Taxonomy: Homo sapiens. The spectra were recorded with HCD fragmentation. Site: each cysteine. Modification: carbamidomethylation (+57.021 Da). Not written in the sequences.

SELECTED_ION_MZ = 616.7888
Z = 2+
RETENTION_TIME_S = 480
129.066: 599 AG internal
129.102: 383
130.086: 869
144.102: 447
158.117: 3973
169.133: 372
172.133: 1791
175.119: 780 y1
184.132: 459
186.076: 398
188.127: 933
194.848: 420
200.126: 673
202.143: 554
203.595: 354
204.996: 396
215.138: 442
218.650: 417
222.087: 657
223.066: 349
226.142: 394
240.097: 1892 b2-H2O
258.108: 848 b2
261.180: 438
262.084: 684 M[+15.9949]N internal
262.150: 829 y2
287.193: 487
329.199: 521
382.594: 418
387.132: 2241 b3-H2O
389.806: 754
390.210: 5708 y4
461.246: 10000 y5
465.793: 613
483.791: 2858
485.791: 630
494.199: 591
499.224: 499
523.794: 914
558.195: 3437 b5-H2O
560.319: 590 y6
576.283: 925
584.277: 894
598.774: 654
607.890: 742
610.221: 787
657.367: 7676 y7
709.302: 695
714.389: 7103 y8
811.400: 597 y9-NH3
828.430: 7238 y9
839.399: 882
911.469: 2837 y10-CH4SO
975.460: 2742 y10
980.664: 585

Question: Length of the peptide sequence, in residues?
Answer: Length: 12 residues.

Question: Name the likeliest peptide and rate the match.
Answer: {"EQM[+15.9949]NGPVAGASR": "confident"}

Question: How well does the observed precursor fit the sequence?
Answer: The calculated m/z is 616.7880, so the error is +1.2 ppm.

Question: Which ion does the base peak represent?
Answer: It is y5 at m/z 461.246: the last 5 residues (AGASR), charge 1+.

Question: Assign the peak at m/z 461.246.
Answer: The peak at m/z 461.246 is y5: the last 5 residues (AGASR), charge 1+.

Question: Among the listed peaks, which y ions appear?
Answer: y1, y2, y4, y5, y6, y7, y8, y9 and y10.